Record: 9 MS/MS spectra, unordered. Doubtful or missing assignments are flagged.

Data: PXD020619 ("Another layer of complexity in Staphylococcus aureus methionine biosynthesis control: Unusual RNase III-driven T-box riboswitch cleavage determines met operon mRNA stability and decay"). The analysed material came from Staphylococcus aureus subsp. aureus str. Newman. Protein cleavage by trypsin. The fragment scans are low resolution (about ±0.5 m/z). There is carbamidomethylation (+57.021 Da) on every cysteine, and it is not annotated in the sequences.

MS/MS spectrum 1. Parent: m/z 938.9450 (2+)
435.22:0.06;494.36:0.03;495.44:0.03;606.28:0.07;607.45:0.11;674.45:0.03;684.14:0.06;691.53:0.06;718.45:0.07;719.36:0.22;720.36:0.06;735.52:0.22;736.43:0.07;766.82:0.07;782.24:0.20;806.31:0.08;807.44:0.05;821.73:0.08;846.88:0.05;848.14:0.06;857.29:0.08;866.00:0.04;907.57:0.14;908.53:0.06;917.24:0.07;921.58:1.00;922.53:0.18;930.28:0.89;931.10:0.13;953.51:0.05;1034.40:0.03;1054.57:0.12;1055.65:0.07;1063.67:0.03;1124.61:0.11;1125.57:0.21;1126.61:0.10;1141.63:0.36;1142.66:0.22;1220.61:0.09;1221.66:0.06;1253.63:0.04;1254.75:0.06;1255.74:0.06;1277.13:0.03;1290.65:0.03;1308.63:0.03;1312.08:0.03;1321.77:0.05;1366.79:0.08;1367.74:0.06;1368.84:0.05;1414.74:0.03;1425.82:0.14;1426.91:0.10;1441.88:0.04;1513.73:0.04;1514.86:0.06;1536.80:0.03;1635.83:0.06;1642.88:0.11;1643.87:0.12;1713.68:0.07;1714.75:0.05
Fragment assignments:
494.36,y4
607.45,y5
735.52,y6
907.57,y8
1054.57,y9
1141.63,y10
1254.75,y11
1425.82,y13
782.24,y14++
736.43,b7
435.22,b4-NH3
606.28,b6-NH3
719.36,b7-NH3
953.51,b9-NH3
1125.57,b11-NH3
1253.63,b12-NH3
1366.79,b13-NH3
1513.73,b14-NH3
1642.88,b15-NH3
1124.61,b11-H2O or y10-NH3
930.28,precursor-H2O++
720.36,b7-NH3 isotope
908.53,y8 isotope
1055.65,y9 isotope
1126.61,b11-NH3 isotope
1367.74,b13-NH3 isotope
1426.91,y13 isotope
1643.87,b15-NH3 isotope
Likeliest peptide: QGEHGNISFGDQLFEAK, almost certain, 99%
Cleavages seen: 9 of 16

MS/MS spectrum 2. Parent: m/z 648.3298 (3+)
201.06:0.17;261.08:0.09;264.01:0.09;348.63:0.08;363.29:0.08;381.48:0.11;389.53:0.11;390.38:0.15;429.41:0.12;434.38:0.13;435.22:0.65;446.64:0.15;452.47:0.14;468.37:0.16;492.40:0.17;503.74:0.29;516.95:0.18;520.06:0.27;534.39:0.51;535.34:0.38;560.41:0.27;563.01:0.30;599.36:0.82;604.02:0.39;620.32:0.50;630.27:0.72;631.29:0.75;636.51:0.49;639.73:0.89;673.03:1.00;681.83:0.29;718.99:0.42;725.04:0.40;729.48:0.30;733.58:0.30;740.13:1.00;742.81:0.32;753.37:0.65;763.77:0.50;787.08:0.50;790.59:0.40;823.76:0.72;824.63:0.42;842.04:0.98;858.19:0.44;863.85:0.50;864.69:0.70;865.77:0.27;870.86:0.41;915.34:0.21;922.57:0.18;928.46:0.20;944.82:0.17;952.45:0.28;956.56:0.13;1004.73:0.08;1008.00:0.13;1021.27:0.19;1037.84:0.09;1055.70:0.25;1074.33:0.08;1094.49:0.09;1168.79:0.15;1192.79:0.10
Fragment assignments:
435.22,y3
534.39,y4
673.03,y11++
729.48,y12++
599.36,b6
922.57,b9
468.37,b5-H2O
Likeliest peptide: ADIDALPILEENDVPYR, highly likely, 90%
Cleavages seen: 5 of 16

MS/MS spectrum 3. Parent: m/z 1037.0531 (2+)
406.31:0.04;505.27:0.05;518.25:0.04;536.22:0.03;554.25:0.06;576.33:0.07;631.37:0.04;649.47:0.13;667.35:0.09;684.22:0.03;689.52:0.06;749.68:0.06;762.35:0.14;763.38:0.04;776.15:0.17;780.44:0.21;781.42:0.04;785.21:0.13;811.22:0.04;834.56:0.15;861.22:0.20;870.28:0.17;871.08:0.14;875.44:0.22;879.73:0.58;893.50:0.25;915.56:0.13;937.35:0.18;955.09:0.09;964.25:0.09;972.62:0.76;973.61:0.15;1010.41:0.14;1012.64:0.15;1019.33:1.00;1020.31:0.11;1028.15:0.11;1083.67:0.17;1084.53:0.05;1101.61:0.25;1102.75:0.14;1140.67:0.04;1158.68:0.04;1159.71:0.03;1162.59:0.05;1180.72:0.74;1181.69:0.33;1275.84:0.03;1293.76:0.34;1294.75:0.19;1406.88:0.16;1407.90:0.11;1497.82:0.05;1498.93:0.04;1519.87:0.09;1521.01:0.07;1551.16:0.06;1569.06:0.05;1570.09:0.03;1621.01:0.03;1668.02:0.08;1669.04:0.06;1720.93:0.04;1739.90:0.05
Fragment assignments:
406.31,y4
505.27,y5
576.33,y6
689.52,y7
915.56,y9
972.62,y10
1180.72,y12
1293.76,y13
1406.88,y14
1519.87,y15
1621.01,y16
811.22,y16++
879.73,y17++
937.35,y18++
554.25,b5
667.35,b6
780.44,b7
893.50,b8
1101.61,b10
1158.68,b11
1497.82,b14
785.21,b15++
1668.02,b16
834.56,b16++
1162.59,y12-H2O
1275.84,y13-H2O
536.22,b5-H2O
649.47,b6-H2O
762.35,b7-H2O
875.44,b8-H2O
1012.64,b9-H2O
1083.67,b10-H2O
1140.67,b11-H2O
1720.93,b17-H2O
1028.15,precursor-H2O++
781.42,b7 isotope
973.61,y10 isotope
1084.53,b10-H2O isotope
1102.75,b10 isotope
1159.71,b11 isotope
1181.69,y12 isotope
1294.75,y13 isotope
1407.90,y14 isotope
1498.93,b14 isotope
1521.01,y15 isotope
1669.04,b16 isotope
Likeliest peptide: EADHTLLLHAGPEIAVASTK, almost certain, 99%
Cleavages seen: 13 of 19

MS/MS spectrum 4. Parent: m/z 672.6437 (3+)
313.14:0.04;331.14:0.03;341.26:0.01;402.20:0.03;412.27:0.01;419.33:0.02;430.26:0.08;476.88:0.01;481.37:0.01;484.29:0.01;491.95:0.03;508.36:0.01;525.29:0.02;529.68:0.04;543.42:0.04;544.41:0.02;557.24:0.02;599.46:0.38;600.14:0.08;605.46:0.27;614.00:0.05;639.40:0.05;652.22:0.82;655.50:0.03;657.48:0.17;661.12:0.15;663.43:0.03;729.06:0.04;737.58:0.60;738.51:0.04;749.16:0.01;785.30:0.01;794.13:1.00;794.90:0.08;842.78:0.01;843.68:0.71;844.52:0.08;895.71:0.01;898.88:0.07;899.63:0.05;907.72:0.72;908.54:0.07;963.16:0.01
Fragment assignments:
419.33,y7++
614.00,y10++
657.48,y11++
737.58,y12++
794.13,y13++
843.68,y14++
907.72,y15++
331.14,b3
430.26,b4
543.42,b5
313.14,b3-H2O
525.29,b5-H2O
605.46,y15+++ or y10-NH3++
544.41,b5 isotope
Likeliest peptide: TTQVICSNCDYKEAAQK, almost certain, 99%
Cleavages seen: 7 of 16

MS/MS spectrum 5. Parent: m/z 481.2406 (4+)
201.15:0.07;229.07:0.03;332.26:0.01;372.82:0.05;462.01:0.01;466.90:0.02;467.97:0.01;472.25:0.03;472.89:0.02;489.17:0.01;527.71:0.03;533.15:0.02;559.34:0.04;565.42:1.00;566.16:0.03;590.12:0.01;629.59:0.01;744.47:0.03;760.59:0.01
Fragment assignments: no ion series assigned
Likeliest peptide: DFYSNLPNIIDNNNLR, about even, 60%

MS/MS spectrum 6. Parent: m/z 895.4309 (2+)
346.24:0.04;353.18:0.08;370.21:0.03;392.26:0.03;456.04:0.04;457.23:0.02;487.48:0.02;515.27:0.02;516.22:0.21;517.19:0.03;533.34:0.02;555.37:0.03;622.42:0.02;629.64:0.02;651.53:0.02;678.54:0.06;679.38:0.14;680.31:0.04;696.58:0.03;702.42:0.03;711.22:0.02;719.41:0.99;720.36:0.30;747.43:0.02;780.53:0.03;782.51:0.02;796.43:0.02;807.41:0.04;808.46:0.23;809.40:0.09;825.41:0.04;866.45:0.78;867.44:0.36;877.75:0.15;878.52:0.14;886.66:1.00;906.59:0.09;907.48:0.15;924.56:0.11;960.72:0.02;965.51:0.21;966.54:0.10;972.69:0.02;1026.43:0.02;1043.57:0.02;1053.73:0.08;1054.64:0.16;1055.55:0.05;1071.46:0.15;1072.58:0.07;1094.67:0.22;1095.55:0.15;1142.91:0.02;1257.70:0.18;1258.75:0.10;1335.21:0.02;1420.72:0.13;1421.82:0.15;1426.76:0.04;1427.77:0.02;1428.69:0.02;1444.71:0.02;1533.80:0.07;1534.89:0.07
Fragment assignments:
346.24,y3
622.42,y5
719.41,y6
866.45,y7
965.51,y8
1094.67,y9
1257.70,y10
1420.72,y11
1533.80,y12
370.21,b3
533.34,b4
825.41,b6
924.56,b7
1071.46,b8
1444.71,b11
702.42,y6-NH3
353.18,b3-NH3
515.27,b4-H2O
516.22,b4-NH3
679.38,b5-NH3
807.41,b6-H2O
808.46,b6-NH3
906.59,b7-H2O
907.48,b7-NH3
1054.64,b8-NH3
1426.76,b11-H2O
1043.57,a8
886.66,precursor-H2O++
517.19,b4-NH3 isotope
680.31,b5-NH3 isotope
720.36,y6 isotope
809.40,b6-NH3 isotope
867.44,y7 isotope
966.54,y8 isotope
1055.55,b8-NH3 isotope
1072.58,b8 isotope
1095.55,y9 isotope
1258.75,y10 isotope
1534.89,y12 isotope
Likeliest peptide: QQIYYEVFPFEGNR, almost certain, 99%
Cleavages seen: 9 of 13

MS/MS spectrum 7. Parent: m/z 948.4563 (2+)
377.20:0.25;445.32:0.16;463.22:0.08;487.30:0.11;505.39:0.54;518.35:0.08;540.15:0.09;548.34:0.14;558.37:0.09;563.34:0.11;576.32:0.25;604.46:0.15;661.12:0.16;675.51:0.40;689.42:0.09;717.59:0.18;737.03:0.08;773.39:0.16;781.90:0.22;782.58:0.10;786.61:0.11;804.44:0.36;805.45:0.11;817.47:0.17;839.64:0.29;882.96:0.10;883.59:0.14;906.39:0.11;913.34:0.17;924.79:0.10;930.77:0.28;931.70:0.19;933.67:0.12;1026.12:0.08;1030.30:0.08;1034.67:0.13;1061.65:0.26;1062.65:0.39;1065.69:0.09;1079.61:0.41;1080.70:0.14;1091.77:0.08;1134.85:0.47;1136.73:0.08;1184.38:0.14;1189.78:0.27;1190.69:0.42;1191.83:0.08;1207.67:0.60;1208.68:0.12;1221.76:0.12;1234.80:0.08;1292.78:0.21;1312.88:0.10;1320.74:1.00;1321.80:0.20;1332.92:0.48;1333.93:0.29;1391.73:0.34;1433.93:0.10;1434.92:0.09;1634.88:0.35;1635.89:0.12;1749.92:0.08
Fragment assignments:
377.20,y3
505.39,y4
604.46,y5
675.51,y6
804.44,y7
1079.61,y9
1207.67,y10
1320.74,y11
661.12,y11++
1433.93,y12
717.59,y12++
781.90,y13++
839.64,y14++
882.96,y15++
463.22,b4
576.32,b5
689.42,b6
817.47,b7
1221.76,b10
1292.78,b11
1391.73,b12
1634.88,b14
1749.92,b15
487.30,y4-H2O
1061.65,y9-H2O
1190.69,y10-NH3
445.32,b4-H2O
558.37,b5-H2O
548.34,a5
805.45,y7 isotope
1080.70,y9 isotope
1191.83,y10-NH3 isotope
1208.68,y10 isotope
1321.80,y11 isotope
1434.92,y12 isotope
1635.89,b14 isotope
Likeliest peptide: MSDEILQQFEAVKDDK, almost certain, 99%
Cleavages seen: 14 of 15

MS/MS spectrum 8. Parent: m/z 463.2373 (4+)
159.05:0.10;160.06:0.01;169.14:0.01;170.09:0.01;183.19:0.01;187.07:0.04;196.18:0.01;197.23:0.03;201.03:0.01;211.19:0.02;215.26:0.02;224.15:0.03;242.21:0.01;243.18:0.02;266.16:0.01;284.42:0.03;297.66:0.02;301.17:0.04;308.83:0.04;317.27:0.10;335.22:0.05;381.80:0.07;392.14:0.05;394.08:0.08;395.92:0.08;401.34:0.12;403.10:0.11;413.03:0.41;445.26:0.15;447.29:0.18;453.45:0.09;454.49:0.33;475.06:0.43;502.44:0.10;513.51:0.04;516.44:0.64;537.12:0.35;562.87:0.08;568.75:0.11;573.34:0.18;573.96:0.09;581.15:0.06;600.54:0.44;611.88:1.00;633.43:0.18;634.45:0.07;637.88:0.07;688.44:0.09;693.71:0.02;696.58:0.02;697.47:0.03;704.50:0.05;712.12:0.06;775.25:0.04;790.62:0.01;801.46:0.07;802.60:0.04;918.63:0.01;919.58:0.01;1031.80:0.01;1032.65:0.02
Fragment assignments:
447.29,y3
633.43,y4
317.27,y4++
704.50,y5
801.46,y6
401.34,y6++
394.08,y9+++
413.03,y10+++
712.12,y11++
475.06,y11+++
537.12,y12+++
573.96,b9++
568.75,b13+++
395.92,b6-H2O++
516.44,b8-H2O++
600.54,b10-H2O++
159.05,imm. W
634.45,y4 isotope
802.60,y6 isotope
Likeliest peptide: QLWWGHQIPAWYHK, almost certain, 99%
Cleavages seen: 9 of 13

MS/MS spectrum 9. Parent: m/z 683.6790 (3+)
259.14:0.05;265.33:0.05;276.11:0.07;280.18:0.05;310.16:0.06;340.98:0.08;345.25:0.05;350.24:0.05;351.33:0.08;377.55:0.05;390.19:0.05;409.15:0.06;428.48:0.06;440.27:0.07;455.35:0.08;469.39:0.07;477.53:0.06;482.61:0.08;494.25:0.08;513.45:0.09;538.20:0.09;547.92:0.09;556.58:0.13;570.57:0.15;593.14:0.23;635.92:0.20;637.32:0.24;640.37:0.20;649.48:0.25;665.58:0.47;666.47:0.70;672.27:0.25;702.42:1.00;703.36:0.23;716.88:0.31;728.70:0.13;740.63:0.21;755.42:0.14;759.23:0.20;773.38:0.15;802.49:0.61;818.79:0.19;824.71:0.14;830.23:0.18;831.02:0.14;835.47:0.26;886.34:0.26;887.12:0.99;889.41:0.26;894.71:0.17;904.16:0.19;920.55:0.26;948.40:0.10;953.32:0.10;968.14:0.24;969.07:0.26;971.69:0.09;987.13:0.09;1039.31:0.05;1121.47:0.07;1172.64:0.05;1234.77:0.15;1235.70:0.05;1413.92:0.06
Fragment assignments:
276.11,y2
702.42,y6
716.88,y13++
830.23,y15++
894.71,y16++
968.14,y17++
390.19,b3
1121.47,b10
1234.77,b11
887.12,b16++
259.14,y2-NH3
665.58,b12-H2O++
889.41,a8
703.36,y6 isotope
1235.70,b11 isotope
Likeliest peptide: NFQPMNANFGLLPSLETR, highly likely, 90%
Cleavages seen: 8 of 17